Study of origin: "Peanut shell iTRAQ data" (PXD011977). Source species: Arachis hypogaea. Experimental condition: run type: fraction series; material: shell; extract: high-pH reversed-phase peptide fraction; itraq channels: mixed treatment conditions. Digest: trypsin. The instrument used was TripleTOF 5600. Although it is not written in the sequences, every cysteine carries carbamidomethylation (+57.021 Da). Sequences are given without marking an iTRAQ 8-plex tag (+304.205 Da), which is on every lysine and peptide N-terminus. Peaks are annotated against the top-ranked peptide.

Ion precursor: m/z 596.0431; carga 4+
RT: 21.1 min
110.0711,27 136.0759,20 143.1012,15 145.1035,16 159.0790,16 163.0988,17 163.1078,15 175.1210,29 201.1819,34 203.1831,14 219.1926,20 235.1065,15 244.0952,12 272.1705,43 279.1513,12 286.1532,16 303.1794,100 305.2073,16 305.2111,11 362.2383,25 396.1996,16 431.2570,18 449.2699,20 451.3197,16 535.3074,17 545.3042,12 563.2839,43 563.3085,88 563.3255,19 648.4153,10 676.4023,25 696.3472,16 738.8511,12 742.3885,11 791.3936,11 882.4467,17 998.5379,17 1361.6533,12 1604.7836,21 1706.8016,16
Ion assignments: 175.1210 y1+ +R, 303.1794 y2+ +Q, 998.5379 y8+, 1361.6533 y11+ +FTD, 738.8511 y12++ +D, 1604.7836 y14+ +GA, 362.2383 b1+ +G, 449.2699 b2+ +S, 563.3085 b3+ +N, 676.4023 b4+ +I, 286.1532 y2-NH3+, 882.4467 y7-NH3+, 431.2570 b2-H2O+, 545.3042 b3-H2O+, 535.3074 a3+, 159.0790 internal TG, 244.0952 internal DQ, 305.2111 intact tag
Match: GSNITGADFTDVPLRDDQR (0.99)
Modifications: only the fixed ones | Precursor error: -20.7 ppm | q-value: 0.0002 | Measured neutral mass: 2380.143 Da